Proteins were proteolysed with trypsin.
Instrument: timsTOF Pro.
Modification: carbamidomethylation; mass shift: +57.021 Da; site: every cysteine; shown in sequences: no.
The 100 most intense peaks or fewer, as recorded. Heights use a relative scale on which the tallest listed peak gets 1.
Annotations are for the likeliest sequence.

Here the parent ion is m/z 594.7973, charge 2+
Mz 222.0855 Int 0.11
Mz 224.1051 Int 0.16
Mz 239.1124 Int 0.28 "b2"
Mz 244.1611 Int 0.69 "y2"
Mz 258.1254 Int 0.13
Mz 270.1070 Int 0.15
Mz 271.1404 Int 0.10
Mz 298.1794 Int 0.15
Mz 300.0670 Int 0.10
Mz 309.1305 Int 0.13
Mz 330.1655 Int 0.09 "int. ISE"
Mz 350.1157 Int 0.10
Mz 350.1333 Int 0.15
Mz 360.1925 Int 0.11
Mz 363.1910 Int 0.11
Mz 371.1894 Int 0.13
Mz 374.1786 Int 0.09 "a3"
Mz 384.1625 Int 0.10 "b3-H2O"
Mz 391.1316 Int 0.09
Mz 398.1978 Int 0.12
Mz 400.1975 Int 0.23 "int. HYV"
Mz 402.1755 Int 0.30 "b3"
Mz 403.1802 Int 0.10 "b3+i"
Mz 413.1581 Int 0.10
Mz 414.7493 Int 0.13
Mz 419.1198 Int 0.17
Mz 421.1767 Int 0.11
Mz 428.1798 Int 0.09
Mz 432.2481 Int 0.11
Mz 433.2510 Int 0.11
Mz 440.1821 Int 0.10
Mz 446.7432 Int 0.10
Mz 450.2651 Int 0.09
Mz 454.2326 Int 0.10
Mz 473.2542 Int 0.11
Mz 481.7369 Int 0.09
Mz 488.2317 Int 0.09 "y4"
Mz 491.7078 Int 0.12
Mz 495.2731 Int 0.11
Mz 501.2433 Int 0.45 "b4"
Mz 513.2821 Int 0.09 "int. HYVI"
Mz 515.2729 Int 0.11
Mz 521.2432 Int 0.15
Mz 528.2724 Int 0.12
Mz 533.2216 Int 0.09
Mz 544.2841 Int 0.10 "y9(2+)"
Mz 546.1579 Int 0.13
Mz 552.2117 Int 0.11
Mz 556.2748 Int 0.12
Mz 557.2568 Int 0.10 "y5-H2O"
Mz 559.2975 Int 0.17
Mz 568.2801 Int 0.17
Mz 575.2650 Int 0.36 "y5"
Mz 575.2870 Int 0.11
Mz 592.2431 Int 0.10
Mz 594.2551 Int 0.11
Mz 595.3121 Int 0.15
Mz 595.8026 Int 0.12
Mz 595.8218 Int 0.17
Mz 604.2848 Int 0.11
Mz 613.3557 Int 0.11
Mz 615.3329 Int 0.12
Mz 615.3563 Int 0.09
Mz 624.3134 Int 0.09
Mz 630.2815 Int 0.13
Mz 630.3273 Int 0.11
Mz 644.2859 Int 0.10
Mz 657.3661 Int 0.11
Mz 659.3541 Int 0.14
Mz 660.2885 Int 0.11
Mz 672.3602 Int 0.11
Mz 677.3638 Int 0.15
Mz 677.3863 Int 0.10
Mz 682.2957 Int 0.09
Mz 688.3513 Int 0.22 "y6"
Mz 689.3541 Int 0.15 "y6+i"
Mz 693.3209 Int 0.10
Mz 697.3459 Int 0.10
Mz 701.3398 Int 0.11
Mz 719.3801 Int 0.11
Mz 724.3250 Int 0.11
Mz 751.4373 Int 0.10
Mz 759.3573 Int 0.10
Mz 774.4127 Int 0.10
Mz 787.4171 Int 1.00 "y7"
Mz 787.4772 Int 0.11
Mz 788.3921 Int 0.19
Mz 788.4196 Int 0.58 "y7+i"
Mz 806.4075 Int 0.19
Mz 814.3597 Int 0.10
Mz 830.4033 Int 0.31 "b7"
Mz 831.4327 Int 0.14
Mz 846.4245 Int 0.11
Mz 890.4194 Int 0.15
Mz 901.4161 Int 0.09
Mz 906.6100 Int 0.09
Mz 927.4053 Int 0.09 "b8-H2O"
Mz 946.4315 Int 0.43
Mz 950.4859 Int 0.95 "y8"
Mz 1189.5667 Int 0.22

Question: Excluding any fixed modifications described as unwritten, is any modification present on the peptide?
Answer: Nope.

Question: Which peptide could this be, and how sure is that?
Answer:
1) THYVISEDPK: 99%